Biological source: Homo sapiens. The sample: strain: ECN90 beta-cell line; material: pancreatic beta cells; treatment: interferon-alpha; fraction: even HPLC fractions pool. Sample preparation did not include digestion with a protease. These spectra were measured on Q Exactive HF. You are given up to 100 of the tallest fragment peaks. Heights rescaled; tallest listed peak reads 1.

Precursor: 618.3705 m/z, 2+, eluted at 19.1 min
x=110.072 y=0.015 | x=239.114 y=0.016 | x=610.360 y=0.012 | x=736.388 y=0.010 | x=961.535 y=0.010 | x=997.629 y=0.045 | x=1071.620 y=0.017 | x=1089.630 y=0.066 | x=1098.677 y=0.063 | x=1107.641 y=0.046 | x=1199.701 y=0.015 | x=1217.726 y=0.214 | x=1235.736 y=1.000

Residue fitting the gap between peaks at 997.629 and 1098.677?
With a residue mass of 101.048, threonine (T) matches the gap of 101.048.

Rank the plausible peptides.
HTNNLRPKKK
How sure: 99%

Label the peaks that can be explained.
110.072 imm. H
239.114 b2
736.388 b6
961.535 b8
997.629 y8
1071.620 b9-18
1089.630 b9
1098.677 y9
1235.736 prec

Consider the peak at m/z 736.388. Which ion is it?
The ion at m/z 736.388 is b6, corresponding to the first 6 residues (HTNNLR), charge 1+.

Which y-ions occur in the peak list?
y8 and y9.

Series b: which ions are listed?
b2, b6, b8 and b9.

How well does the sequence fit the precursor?
Computed m/z 618.3702, giving +0.5 ppm error.